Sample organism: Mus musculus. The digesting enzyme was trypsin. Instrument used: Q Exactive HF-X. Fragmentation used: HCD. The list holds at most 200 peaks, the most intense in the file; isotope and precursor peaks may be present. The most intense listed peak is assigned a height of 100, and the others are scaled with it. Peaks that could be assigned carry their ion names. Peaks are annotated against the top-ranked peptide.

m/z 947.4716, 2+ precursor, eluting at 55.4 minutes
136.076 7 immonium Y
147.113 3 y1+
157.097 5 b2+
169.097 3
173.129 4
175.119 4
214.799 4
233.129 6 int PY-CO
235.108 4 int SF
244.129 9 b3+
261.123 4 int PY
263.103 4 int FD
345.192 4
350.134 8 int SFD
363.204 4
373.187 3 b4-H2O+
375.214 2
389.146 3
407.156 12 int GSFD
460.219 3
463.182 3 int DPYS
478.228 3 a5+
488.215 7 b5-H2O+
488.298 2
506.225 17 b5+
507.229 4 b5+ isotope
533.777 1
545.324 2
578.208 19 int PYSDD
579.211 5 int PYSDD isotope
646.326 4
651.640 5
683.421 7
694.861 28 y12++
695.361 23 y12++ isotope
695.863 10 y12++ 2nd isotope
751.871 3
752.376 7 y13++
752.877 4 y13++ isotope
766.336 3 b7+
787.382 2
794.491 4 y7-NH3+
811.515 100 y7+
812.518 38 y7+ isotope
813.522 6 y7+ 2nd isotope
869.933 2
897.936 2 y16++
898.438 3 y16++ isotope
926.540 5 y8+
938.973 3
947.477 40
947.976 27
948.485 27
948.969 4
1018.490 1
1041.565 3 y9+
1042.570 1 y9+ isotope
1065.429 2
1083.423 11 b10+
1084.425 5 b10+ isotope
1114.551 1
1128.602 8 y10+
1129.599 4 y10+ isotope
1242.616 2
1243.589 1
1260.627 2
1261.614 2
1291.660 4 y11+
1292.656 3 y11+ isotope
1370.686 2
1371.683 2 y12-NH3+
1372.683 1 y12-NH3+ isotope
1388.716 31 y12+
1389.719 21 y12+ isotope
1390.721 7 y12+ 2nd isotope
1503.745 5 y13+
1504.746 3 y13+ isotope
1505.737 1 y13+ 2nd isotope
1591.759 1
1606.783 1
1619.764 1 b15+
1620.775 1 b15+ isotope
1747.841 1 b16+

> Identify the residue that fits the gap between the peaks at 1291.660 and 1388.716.
The residue mass of proline (P) is 97.053, which matches the gap of 97.056.

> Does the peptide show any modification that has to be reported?
The answer is no.

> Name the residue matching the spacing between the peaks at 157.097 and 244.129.
It works out to 87.032, which fits serine (S) (residue mass 87.032).

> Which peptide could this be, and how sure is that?
VGSFDPYSDDPRLGIQK (prob. 0.99)

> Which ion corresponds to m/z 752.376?
m/z 752.376 is labelled y13++, which refers to the last 13 residues (DPYSDDPRLGIQK), charge 2+.

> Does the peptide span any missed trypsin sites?
Yes; the enzyme missed 1, after R12.